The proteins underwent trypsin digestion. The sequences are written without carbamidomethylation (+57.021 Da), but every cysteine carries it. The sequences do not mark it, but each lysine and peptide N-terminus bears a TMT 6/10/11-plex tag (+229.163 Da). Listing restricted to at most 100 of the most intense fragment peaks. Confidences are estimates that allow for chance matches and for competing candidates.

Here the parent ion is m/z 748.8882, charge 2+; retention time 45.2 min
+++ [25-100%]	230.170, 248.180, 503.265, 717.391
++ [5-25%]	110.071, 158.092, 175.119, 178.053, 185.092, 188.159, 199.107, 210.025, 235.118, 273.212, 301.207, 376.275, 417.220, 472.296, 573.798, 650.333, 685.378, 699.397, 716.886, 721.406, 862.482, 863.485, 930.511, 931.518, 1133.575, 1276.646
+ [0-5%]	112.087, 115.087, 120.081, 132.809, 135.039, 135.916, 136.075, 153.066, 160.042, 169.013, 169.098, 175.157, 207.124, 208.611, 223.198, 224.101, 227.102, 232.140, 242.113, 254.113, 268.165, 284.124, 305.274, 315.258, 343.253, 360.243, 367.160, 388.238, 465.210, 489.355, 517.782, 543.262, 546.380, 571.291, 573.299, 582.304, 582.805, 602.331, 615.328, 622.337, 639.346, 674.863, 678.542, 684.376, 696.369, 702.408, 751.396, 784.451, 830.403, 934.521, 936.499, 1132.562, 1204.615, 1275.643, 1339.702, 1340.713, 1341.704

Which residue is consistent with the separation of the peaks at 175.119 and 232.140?
The difference is 57.021, which corresponds to glycine (G), residue mass 57.021.

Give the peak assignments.
175.119 -> y(1); 232.140 -> y(2); 417.220 -> y(4); 301.207 -> b(1); 388.238 -> b(2); 503.265 -> b(3); 650.333 -> b(4); 862.482 -> b(6); 158.092 -> y(1)-NH3; 571.291 -> y(6)-CH4SO; 684.376 -> y(7)-CH4SO; 930.511 -> y(9)-CH4SO; 273.212 -> a(1); 360.243 -> a(2); 622.337 -> a(4); 716.886 -> prec-CH4SO++; 112.087 -> immonium R-NH3; 120.081 -> immonium F; 230.170 -> tag ion

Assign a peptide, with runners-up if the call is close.
ASDFVLAM(ox)GQGR (very strong, 99%)

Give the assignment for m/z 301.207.
m/z 301.207 = b(1); the first residue (A), charge 1+.

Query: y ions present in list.
y1, y2 and y4.

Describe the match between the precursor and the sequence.
Computed m/z 748.8901, giving -2.5 ppm error.

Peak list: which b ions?
b1, b2, b3, b4 and b6.